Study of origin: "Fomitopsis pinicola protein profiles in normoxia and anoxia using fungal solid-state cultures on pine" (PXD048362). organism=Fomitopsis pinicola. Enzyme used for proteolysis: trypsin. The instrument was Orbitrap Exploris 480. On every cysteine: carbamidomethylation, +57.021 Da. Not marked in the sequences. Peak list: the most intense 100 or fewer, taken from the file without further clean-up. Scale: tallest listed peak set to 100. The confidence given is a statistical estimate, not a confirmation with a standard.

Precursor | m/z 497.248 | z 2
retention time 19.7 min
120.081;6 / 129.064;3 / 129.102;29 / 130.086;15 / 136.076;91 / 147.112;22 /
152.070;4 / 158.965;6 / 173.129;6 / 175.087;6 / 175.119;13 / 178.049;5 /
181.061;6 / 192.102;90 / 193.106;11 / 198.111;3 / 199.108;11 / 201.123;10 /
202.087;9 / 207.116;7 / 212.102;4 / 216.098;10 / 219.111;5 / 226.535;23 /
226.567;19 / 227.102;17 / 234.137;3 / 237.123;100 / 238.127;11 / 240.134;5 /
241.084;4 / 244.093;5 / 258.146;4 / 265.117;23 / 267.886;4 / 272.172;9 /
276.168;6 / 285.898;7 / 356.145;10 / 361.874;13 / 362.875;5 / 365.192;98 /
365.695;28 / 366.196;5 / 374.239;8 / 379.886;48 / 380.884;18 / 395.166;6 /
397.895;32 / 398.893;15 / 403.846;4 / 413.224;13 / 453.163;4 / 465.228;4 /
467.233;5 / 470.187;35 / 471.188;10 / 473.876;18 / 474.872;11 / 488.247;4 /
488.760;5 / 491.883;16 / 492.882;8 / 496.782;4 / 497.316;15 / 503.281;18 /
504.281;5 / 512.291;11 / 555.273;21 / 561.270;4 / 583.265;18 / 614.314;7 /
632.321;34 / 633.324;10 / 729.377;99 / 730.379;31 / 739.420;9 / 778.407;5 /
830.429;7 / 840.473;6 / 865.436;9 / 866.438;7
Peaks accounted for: 237.12: a(2), 729.38: y(6), 365.19: y(6)^2, 136.08: imm. Y, 470.19: int(PEEN), 632.32: y(5), 730.38: y(6) isotope, 129.10: y(1)-H2O, 365.70: y(6)^2 isotope, 265.12: b(2), 147.11: y(1), 503.28: y(4), 227.10: int(PE), 130.09: y(1)-NH3, 199.11: int(TP), 238.13: a(2) isotope, 633.32: y(5) isotope, 216.10: int(EN-CO), 356.15: int(PEE), 471.19: int(PEEN) isotope, 374.24: y(3), 614.31: y(5)-H2O, 830.43: y(7), 504.28: y(4) isotope, 244.09: int(EN), 366.20: y(6)^2 2nd isotope, 488.25: parent-H2O^2
Proposed peptides:
1. YTPEENIK, 75%
2. YTPEENLK, 25%
These differ only by I and L, which have the same mass.
Precursor neutral mass: 992.481 Da